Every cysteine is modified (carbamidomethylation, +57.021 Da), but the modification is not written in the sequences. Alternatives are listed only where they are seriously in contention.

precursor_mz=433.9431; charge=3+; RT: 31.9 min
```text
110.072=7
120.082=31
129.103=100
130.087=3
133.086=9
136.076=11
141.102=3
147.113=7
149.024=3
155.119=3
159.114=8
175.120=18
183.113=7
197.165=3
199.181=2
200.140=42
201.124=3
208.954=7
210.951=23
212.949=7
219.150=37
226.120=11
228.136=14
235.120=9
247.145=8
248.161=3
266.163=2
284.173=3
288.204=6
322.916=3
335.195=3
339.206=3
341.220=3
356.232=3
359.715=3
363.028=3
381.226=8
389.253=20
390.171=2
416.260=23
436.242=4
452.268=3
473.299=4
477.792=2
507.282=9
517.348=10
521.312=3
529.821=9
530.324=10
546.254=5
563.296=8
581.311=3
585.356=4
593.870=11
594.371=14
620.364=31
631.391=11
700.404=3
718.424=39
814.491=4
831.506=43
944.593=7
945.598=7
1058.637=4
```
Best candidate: IKNILSNKTLR (99%)
Mods: none; Theoretical neutral mass: 1298.8034 Da; Precursor error: +3.1 ppm; Bonds covered: 10 of 10; Source protein: Protein-arginine deiminase type-4 (PADI4, Q9UM07); Species: Homo sapiens; Order not shown by the fragments: none
Identified fragments:
mz,ion
175.120,y1
288.204,y2
389.253,y3
517.348,y4
631.391,y5
718.424,y6
359.715,y6++
831.506,y7
416.260,y7++
944.593,y8
1058.637,y9
529.821,y9++
593.870,y10++
356.232,b3
521.312,y9-NH3++
585.356,y10-NH3++
339.206,b3-NH3
341.220,int NIL
530.324,y9++ M+1
594.371,y10++ M+1
945.598,y8 M+1

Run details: Origin (species): Homo sapiens. The protein sample was treated with trypsin for digestion. Dissociation method: HCD.